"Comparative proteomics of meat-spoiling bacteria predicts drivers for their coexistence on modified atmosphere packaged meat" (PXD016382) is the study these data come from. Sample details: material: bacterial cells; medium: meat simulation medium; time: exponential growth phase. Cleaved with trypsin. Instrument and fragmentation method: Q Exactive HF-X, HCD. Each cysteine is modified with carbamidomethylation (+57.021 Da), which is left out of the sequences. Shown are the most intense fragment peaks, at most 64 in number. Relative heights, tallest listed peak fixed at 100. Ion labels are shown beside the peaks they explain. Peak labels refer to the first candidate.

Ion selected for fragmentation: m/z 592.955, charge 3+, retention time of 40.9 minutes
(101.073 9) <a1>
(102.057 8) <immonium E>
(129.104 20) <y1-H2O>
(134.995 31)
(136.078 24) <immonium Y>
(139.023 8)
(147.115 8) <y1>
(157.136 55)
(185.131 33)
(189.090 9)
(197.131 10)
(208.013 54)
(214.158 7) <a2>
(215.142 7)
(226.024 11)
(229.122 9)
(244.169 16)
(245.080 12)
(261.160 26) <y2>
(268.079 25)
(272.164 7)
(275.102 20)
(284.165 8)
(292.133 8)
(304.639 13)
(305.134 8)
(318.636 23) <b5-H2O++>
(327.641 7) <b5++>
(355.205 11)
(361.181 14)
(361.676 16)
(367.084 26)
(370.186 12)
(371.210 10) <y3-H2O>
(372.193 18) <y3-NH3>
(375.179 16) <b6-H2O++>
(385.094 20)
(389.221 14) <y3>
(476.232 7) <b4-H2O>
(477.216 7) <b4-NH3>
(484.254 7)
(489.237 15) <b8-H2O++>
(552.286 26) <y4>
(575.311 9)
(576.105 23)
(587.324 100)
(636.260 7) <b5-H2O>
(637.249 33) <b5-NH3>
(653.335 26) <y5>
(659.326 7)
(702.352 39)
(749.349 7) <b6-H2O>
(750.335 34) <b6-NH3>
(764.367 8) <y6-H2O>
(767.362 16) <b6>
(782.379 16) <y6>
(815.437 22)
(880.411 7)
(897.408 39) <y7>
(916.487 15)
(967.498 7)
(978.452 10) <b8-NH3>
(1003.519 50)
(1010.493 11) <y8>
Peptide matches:
  QLDHCLLDETYQNK | 99%
Elemental formula: C75H117N21O27S | Monoisotopic mass: 1775.8148 Da | Explained intensity: 38% | Measured neutral mass: 1775.843 Da